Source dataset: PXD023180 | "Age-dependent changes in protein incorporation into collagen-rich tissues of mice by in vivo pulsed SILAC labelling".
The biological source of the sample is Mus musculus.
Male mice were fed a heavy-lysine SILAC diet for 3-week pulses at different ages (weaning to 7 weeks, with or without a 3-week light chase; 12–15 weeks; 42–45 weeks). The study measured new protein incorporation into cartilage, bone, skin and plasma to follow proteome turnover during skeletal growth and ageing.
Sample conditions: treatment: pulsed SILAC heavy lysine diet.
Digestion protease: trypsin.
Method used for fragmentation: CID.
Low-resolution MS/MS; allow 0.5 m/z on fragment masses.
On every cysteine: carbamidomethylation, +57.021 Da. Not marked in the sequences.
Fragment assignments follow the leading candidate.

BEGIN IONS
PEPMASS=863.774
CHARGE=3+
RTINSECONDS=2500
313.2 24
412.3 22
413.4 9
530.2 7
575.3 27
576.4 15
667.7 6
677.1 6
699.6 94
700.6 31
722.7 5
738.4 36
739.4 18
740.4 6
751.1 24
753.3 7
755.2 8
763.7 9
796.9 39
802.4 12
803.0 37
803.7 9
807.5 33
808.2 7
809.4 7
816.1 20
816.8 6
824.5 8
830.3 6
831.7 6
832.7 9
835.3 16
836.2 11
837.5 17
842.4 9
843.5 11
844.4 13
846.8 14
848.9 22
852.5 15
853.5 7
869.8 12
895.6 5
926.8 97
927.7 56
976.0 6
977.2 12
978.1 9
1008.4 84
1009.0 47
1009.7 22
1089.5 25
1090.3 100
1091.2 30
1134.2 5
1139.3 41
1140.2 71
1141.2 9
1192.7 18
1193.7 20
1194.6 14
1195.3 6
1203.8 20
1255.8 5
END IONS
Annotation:
- 699.6: y13²⁺
- 763.7: y14²⁺
- 869.8: y16²⁺
- 926.8: y17²⁺
- 1008.4: y18²⁺
- 1089.5: y19²⁺
- 1139.3: y20²⁺
- 313.2: b3
- 412.3: b4
- 575.3: b5
- 738.4: b6
- 852.5: b7
- 1192.7: b10
- 739.4: b6 M+1
- 853.5: b7 M+1
Candidate: AIQVYYNPDQPPK(+6.02)P(+15.99)GMIDSATQK(+6.02)
Confidence: 0.65
Competing matches: AIQVYYNPDQPPK(+6.02)PGM(+15.99)IDSATQK(+6.02) (confidence 0.20)
Too few site-determining ions to place the modification firmly.
Organism: Mus musculus